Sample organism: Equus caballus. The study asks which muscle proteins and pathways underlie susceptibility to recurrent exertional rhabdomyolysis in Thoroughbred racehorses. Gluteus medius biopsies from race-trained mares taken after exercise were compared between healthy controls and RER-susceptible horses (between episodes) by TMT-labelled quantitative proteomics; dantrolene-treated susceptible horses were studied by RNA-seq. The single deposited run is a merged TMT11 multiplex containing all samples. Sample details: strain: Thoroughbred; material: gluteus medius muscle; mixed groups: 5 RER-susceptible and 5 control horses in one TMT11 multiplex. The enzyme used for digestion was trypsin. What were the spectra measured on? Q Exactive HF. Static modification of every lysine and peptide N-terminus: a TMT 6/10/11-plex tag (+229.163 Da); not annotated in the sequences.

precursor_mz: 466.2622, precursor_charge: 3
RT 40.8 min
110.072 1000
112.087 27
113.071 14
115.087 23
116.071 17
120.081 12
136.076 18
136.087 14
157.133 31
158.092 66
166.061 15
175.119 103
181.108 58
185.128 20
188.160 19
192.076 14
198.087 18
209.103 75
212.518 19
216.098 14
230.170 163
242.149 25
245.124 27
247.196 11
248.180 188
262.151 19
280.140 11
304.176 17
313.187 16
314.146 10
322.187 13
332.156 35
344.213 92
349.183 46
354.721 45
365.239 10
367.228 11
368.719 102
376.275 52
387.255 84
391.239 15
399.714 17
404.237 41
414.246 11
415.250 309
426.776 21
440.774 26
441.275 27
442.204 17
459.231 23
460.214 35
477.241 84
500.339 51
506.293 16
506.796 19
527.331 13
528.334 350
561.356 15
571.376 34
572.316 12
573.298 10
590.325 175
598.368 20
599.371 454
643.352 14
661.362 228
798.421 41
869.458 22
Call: NALAHALQSSR, very high, 99%
Mods: only the fixed ones
Chemical formula: C56[13C]4H102N19[15N]O18
Calculated mass: 1395.7786 Da
Error: -9.9 ppm
Matched intensity: 85%
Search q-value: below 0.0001
Observed mass: 1395.765 Da
Interpreted peaks:
m/z 110.07: imm H
m/z 112.09: imm R-NH3
m/z 157.13: AL-CO internal
m/z 158.09: y1-NH3
m/z 175.12: y1
m/z 181.11: AH-CO internal
m/z 185.13: AL internal
m/z 198.09: QS-H2O internal
m/z 209.10: AH internal
m/z 216.10: QS internal
m/z 230.17: tag ion
m/z 242.15: LQ internal
m/z 245.12: y2-NH3
m/z 262.15: y2
m/z 280.14: AHA internal
m/z 313.19: ALQ internal
m/z 322.19: LAH internal
m/z 332.16: y3-NH3
m/z 344.21: b1
m/z 349.18: y3
m/z 368.72: b5(2+)
m/z 387.26: a2
m/z 399.71: y7(2+)
m/z 404.24: b6(2+)
m/z 415.25: b2
m/z 459.23: y4-H2O
m/z 460.21: y4-NH3
m/z 477.24: y4
m/z 500.34: a3
m/z 528.33: b3
m/z 571.38: a4
m/z 572.32: y5-H2O
m/z 573.30: y5-NH3
m/z 590.33: y5
m/z 599.37: b4
m/z 643.35: y6-H2O
m/z 661.36: y6
m/z 798.42: y7
m/z 869.46: y8